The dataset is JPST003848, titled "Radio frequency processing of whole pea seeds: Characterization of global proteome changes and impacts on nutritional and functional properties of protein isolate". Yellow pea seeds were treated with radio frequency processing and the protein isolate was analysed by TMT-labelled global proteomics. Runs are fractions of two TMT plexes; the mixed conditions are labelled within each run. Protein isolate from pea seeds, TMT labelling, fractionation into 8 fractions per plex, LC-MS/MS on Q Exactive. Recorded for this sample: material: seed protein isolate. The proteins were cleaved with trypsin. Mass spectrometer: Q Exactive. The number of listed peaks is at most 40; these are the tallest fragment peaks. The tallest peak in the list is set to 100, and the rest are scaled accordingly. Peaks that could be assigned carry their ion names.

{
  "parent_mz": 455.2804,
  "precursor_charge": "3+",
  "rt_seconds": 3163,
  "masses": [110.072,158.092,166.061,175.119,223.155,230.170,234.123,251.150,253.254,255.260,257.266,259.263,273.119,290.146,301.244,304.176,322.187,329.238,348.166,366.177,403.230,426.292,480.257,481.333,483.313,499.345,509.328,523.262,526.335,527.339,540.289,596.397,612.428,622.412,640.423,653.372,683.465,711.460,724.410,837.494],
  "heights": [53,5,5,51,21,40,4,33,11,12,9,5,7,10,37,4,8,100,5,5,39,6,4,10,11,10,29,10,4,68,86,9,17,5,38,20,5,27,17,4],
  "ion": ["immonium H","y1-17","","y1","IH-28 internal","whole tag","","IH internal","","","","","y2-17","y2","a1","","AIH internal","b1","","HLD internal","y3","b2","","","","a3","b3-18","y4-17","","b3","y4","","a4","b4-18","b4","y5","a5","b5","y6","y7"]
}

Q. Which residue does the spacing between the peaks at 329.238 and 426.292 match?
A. A gap of 97.054 fits proline (P), residue mass 97.053.

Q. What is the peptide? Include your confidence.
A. [+229.1629]-VPTLAIHLDR [0.99]